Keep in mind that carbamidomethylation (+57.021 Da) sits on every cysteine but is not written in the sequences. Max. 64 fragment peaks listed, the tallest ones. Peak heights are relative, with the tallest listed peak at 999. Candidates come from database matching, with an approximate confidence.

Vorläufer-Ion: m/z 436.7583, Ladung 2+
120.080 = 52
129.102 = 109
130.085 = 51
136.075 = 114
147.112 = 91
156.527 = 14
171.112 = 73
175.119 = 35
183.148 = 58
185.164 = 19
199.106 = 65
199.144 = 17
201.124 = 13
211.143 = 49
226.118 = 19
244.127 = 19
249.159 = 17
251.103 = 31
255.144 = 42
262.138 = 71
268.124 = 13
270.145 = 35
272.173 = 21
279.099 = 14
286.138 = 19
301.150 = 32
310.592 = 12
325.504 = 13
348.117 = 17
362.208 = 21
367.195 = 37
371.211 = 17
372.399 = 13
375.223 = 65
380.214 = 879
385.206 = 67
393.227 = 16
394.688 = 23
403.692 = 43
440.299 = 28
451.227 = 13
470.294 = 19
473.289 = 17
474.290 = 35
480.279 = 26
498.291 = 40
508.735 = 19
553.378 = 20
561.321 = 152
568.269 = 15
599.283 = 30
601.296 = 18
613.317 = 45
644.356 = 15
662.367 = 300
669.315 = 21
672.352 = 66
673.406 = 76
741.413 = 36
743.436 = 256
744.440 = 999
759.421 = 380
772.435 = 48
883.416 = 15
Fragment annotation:
129.102,y_1-H2O
130.085,y_1-NH3
147.112,y_1
171.112,int PT-CO
183.148,a_2
199.106,int PT
211.143,b_2
244.127,y_2-H2O
262.138,y_2
286.138,int PTS
371.211,y_7-H2O^2
375.223,y_3
380.214,y_7^2
385.206,int PTSV
470.294,a_5
474.290,y_4
480.279,b_5-H2O
498.291,b_5
561.321,y_5
613.317,int PTSVID
644.356,y_6-H2O
662.367,y_6
741.413,y_7-H2O
759.421,y_7
Best match: IPTSVIDK
Certainty: secure, 99%
Other candidates: n/a
Mods: none
Formula: C39H69N9O13
Calculated mass: 871.5015 Da
Precursor error: +0.6 ppm
Bonds covered: 7 of 7
Protein match: Protein TALPID3 (CELE_F26G5.1, H2KYD9)
Position in protein: 188-195

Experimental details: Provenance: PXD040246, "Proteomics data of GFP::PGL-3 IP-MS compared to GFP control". Taxon: Caenorhabditis elegans. Sample conditions: material: embryos; treatment: heat stress (26 °C); extract: GFP-Trap immunoprecipitation. Enzyme used for proteolysis: trypsin. Note that the data were acquired on Orbitrap Exploris 480 with HCD fragmentation.